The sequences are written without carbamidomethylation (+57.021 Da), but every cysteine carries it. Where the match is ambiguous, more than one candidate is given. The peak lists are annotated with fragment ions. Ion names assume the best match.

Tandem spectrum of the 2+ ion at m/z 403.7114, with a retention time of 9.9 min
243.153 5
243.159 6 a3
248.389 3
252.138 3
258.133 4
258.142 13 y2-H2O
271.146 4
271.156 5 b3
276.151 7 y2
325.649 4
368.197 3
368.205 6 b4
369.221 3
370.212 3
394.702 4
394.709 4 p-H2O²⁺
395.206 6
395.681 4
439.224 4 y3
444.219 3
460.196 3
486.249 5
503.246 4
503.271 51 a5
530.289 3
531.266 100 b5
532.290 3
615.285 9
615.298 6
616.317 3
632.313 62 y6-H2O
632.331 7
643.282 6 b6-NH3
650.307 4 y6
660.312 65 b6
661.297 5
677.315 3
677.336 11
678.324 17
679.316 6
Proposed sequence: RGGPYEK (fairly confident, 85%); another sequence or form (doubtful, 15%)
Precursor mass error: -0.0 ppm
Matched intensity: 71%
Backbone bonds with an ion: 5 of 6
From protein: ATP citrate synthase (NEF87_000073, A0ABY6HKG4)
Position in protein: 383-389
Species: Candidatus Lokiarchaeum
Neutral mass: 805.408 Da
Residues the ladder does not order: none

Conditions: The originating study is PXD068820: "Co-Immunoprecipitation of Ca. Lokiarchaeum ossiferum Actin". The sample analysed here came from Candidatus Lokiarchaeum ossiferum. Proteins were proteolysed with trypsin. Analysis was carried out on timsTOF HT.